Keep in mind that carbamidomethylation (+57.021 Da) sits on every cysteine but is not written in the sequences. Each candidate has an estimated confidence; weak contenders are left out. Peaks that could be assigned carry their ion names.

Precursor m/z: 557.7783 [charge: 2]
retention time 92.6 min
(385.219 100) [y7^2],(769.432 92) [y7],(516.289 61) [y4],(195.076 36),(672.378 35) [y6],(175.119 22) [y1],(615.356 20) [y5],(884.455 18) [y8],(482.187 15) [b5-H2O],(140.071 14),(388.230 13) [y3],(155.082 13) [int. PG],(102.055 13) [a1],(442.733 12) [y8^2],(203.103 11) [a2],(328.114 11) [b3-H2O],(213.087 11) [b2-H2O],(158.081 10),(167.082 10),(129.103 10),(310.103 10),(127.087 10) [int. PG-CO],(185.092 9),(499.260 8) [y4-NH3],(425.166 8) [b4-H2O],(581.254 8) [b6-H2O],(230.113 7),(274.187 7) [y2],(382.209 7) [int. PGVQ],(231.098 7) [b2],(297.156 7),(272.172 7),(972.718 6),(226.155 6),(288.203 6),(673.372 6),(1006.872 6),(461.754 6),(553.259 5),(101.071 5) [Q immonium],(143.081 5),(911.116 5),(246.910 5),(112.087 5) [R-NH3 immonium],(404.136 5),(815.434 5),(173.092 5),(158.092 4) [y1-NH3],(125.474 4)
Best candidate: ETDPGVQNVR
Estimated probability: 99%
Alternative assignments: nothing close
Molecular formula: C45H75N15O18 | Monoisotopic mass: 1113.5415 Da | Intensity explained: 72% | Backbone bonds with an ion: 8 of 9 | Source protein: Transaldolase (bma-tald-1, A0A0K0IZT0) | Location: 201-210 | Protein's organism: Brugia malayi | Observed mass: 1113.542 Da | Residues whose order the peaks leave open: E1-T2

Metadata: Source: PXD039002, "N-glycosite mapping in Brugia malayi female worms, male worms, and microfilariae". The sample was prepared from Brugia malayi. Digestion of the proteins employed trypsin. The instrument used was Q Exactive.